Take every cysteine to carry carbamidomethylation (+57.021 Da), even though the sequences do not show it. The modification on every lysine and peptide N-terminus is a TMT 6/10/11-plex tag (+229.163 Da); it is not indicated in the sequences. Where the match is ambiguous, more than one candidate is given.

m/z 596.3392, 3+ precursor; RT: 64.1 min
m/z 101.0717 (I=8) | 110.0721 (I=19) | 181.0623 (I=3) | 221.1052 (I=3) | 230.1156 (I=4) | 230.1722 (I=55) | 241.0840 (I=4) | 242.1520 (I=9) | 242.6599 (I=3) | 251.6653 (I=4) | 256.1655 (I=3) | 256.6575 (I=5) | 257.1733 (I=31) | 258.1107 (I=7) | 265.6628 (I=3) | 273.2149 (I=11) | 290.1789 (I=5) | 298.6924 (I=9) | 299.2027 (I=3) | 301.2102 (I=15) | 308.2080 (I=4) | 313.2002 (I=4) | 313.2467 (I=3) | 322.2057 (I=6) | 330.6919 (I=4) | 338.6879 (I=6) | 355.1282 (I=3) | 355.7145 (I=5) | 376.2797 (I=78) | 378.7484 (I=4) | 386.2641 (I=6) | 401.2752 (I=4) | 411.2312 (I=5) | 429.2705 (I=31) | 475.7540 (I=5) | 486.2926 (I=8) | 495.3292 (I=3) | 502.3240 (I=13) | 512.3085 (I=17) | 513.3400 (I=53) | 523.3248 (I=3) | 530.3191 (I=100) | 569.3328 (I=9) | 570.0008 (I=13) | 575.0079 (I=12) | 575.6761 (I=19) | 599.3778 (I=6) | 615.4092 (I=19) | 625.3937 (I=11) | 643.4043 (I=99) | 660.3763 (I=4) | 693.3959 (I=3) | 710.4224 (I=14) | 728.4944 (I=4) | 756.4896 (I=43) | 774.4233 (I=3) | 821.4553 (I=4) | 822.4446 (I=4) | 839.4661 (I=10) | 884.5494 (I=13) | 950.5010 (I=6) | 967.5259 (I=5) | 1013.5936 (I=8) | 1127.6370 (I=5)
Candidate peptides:
1) AQTIIQENM[+15.9949]HK (prob. 99%)
Chemical formula: C71[13C]8H133N19[15N]2O23S
Intensity explained: 82%
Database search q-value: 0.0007
From protein: ATP-dependent zinc metalloprotease FtsH (ftsH, B8FZD0)
Location: 563-573
Assigned peaks: 101.0717 immonium Q | 110.0721 immonium H | 230.1156 int QT | 230.1722 tag ion | 242.1520 int IQ | 257.1733 y2++ | 258.1107 int QE | 273.2149 a1 | 298.6924 y3-CH4SO++ | 301.2102 b1 | 330.6919 y3++ | 376.2797 y1 | 401.2752 a2 | 429.2705 b2 | 495.3292 y2-H2O | 502.3240 a3 | 512.3085 b3-H2O | 513.3400 y2 | 530.3191 b3 | 575.0079 parent-CH4SO+++ | 615.4092 a4 | 625.3937 b4-H2O | 643.4043 b4 | 660.3763 y3 | 710.4224 y4-CH4SO | 728.4944 a5 | 756.4896 b5 | 774.4233 y4 | 839.4661 y5-CH4SO | 884.5494 b6 | 967.5259 y6-CH4SO | 1013.5936 b7 | 1127.6370 b8

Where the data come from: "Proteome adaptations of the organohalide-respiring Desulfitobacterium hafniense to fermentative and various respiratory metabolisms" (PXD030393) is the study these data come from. Origin (species): Desulfitobacterium hafniense DCB-2. Conditions of this sample: strain: DCB-2; material: cells; extract: OFF-Gel peptide fraction; fraction: 10. Protein digestion was performed with trypsin. Acquisition details: instrument Orbitrap Fusion Lumos, fragmentation HCD.